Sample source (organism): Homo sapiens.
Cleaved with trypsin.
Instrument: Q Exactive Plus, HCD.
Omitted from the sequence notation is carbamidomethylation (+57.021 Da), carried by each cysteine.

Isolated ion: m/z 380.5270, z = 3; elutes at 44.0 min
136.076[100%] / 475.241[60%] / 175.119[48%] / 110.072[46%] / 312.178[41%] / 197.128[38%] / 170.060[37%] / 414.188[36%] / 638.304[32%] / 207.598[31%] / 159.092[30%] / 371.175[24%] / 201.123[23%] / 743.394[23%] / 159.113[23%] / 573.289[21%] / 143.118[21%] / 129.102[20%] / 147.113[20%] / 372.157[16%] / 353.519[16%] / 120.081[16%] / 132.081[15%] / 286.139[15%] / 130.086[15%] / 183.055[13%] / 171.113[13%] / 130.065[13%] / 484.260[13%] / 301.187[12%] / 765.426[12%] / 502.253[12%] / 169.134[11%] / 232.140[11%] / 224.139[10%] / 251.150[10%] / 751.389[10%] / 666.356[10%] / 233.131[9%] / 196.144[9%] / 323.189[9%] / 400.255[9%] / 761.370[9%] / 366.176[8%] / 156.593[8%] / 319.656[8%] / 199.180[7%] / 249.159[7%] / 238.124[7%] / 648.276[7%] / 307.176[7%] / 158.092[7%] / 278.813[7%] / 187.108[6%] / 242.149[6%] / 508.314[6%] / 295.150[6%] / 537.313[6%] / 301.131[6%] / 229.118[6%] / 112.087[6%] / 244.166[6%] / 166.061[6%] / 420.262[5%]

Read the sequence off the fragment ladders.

The precursor at m/z 380.5270 with charge 3+ has a neutral mass of 1138.559 Da.

y series, C-terminal residue first, counted from water plus a proton (19.018):
y1 175.119: +156.101 = R
y2 312.178: +137.059 = H
y3 475.241: +163.063 = Y
y4 638.304: +163.063 = Y
y5 751.389: +113.085 = L/I
MH+ exceeds the last y ion by 388.18, corresponding to a gap that this step does not resolve

Sequence with mass gaps: {388.18}LYYHR. Each L may be isoleucine.

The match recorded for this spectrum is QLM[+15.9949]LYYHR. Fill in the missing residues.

QLM[+15.9949] accounts for the 388.18 gap (calc. 388.178).
Calculated mass 1138.559 Da; observed 1138.559 Da.

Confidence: very strong, 99%
Fragment annotation:
- y1, 175.119
- y2, 312.178
- y2^2, 156.593
- y3, 475.241
- y3^2, 238.124
- y4, 638.304
- y4^2, 319.656
- y5, 751.389
- b2, 242.149
- y1-NH3, 158.092
- y2-NH3, 295.150
- b2-H2O, 224.139
- b3-H2O, 371.175
- b3-NH3, 372.157
- b4-H2O, 484.260
- YH internal, 301.131
- immonium H, 110.072
- immonium R-NH3, 112.087
- immonium Y, 136.076